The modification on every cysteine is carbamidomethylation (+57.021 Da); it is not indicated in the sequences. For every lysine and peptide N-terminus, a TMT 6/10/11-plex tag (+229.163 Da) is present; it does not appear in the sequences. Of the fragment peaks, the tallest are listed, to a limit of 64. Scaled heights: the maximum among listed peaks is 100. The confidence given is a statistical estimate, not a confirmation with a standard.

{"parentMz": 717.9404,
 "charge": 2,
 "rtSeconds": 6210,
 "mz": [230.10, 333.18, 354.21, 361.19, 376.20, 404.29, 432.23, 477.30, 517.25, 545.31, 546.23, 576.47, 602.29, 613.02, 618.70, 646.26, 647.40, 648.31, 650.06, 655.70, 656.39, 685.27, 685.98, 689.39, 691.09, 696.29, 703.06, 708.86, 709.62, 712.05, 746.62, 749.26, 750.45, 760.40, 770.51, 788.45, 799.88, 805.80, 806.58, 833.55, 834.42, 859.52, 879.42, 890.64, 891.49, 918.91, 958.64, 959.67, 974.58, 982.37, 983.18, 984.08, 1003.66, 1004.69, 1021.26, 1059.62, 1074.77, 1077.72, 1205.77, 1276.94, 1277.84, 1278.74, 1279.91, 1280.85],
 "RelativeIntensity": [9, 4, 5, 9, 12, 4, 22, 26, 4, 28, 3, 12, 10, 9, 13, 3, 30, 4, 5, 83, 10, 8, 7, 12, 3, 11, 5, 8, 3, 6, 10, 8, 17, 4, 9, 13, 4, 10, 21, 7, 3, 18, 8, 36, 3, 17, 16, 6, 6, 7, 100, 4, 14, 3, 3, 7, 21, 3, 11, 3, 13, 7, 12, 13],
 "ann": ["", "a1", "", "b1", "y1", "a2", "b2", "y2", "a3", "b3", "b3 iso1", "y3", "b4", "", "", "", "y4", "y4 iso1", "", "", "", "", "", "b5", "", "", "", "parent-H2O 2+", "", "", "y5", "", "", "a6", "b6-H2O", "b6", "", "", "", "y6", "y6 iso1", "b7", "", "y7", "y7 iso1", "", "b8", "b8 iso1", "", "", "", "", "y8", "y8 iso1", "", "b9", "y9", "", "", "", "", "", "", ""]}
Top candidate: MALGSVAVTK (high)
Modifications: only the fixed ones; Calculated mass: 1433.8682 Da; Intensity explained: 44%; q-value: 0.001; Protein match: Transgelin-3 (TAGLN3, Q9UI15); Residues: 130-139; Neutral mass: 1433.866 Da; Specificity: one end was not made by the enzyme; Stretches of unproven order: none

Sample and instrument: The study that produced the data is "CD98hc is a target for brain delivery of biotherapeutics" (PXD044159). Species sampled: Homo sapiens. Protein cleavage by trypsin. The mass spectrometer used was Orbitrap Fusion, with CID as the fragmentation method. Fragments were measured at unit resolution, so match them within 0.5 m/z.